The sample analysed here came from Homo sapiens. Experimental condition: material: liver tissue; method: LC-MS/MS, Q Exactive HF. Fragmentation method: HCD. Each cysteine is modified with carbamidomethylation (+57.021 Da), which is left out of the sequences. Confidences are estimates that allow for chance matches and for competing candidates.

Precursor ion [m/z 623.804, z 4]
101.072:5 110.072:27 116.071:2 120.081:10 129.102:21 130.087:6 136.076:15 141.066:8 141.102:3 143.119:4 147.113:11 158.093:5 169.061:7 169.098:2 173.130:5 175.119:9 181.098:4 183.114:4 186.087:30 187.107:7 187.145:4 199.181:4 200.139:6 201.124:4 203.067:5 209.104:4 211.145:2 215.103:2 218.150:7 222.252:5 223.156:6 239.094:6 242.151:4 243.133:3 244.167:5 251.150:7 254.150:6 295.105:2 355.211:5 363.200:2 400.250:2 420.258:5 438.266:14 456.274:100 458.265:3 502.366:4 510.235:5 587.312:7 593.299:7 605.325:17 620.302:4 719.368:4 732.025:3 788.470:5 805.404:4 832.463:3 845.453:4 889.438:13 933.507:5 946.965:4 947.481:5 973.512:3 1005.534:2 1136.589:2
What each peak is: {"101.072": "imm(Q)", "110.072": "imm(H)", "129.102": "y1-H2O", "130.087": "y1-NH3", "136.076": "imm(Y)", "147.113": "y1", "158.093": "a2", "169.061": "b2-NH3", "186.087": "b2", "200.139": "y2-H2O", "201.124": "y2-NH3", "218.150": "y2", "355.211": "y3", "593.299": "y15 3+", "732.025": "y19 3+", "805.404": "y13 2+", "845.453": "y7", "889.438": "y15 2+", "946.965": "y16 2+", "973.512": "y8", "1136.589": "y9"}
Rank 1: ANISDVDPAHAQHYQDVLYHAK (confidence 99%)
PTMs: none | Intensity explained: 38% | Backbone bonds with an ion: 11 of 21 | From protein: Ras GTPase-activating-like protein IQGAP2 (IQGAP2, Q13576) | Position in protein: 481-502 | Measured neutral mass: 2491.187 Da